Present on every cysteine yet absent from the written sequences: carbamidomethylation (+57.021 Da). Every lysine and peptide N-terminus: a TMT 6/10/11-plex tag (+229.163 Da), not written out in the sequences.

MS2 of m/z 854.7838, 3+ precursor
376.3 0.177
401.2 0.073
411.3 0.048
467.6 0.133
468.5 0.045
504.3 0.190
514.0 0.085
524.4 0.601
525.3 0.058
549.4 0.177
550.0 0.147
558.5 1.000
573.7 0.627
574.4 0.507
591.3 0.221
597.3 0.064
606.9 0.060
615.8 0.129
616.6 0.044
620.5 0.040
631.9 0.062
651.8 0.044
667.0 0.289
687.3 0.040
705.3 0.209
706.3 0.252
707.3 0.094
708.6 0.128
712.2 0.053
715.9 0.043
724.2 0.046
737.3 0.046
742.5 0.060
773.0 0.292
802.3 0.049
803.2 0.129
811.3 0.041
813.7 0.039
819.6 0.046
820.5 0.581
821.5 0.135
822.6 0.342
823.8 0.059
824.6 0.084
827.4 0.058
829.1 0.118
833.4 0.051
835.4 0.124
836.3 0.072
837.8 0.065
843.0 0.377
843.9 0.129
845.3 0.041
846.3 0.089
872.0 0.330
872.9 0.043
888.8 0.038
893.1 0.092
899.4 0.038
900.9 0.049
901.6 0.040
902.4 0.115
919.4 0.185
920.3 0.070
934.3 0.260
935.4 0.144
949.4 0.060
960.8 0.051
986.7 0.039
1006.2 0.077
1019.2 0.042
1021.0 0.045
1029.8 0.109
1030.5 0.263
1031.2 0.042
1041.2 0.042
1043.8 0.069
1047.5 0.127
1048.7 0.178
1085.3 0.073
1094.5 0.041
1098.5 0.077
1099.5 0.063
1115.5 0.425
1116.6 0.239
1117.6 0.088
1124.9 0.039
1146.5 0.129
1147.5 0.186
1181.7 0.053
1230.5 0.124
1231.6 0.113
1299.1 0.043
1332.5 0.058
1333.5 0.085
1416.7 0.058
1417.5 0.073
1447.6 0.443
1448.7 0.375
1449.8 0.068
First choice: SM[Oxidation]EIEVLVDADPVVDNSQK - 0.99
Modifications: oxidation on M2
Calculated mass: 2561.3300 Da
Share of listed intensity explained: 63%
Neutral mass: 2561.330 Da
Order not fixed by the main ion series: S1-I4, D9-A10
Fragment assignments: y(1) = 376.3, y(2) = 504.3, b(7)++ = 524.4, y(8)++ = 558.5, b(8)++ = 573.7, y(3) = 591.3, y(9)++ = 615.8, b(10)++ = 667.0, y(4) = 705.3, b(4) = 706.3, b(4) M+1 = 707.3, b(12)++ = 773.0, y(5) = 820.5, y(5) M+1 = 821.5, b(13)++ = 822.6, b(5) = 835.4, b(5) M+1 = 836.3, b(14)++ = 872.0, y(6)-NH3 = 902.4, y(6) = 919.4, y(6) M+1 = 920.3, b(6) = 934.3, b(6) M+1 = 935.4, b(17)++ or b(7)-NH3 = 1030.5, b(7) = 1047.5, y(8)-NH3 = 1098.5, y(8)-NH3 M+1 = 1099.5, y(8) = 1115.5, y(8) M+1 = 1116.6, b(8) = 1146.5, y(9) = 1230.5, y(9) M+1 = 1231.6, b(10) = 1332.5, y(11) = 1416.7, b(11) = 1447.6, b(11) M+1 = 1448.7

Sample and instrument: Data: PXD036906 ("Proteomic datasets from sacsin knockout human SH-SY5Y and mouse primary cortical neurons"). The biological material was derived from Mus musculus. For digestion, trypsin was used. Frag. method: CID. Fragment m/z values are accurate only to about 0.5.